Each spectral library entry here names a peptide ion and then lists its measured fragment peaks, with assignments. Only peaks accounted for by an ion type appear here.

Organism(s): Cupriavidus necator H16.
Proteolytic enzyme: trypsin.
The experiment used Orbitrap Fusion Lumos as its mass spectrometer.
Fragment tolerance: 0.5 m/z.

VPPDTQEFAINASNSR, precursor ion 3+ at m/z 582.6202
156.98 (104) [y1-H2O]
463.13 (456) [y4]
510.12 (202) [b5]
534.16 (519) [y5]
638.27 (198) [b6]
648.20 (999) [y6]
649.16 (97) [y6 13C]
744.31 (210) [y7-NH3]
761.25 (300) [y7]
762.31 (82) [y7 13C]
767.31 (367) [b7]
768.23 (173) [b7 13C]
775.28 (89) [y14++]
832.28 (318) [y8]
914.33 (272) [b8]
915.18 (124) [b8 13C]
985.36 (665) [b9]
986.33 (382) [b9 13C]
1098.44 (133) [b10]
P(correct): 99%

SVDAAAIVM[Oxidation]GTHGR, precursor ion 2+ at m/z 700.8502
159.05 (372) [a2]
187.04 (165) [b2]
232.06 (185) [y2]
302.06 (414) [b3]
369.05 (172) [y3]
373.17 (192) [b4]
416.14 (156) [a5]
426.10 (357) [b5-H2O]
444.07 (448) [b5]
497.15 (264) [b6-H2O]
515.19 (158) [b6]
550.38 (145) [y11++]
607.66 (500) [y12++]
674.17 (337) [y6]
773.21 (509) [y7]
874.33 (324) [b9]
886.35 (706) [y8]
931.29 (129) [b10]
940.41 (156) [y9-NH3]
957.43 (999) [y9]
958.42 (160) [y9 13C]
1028.34 (258) [y10]
1214.40 (174) [y12]
P(correct): 99%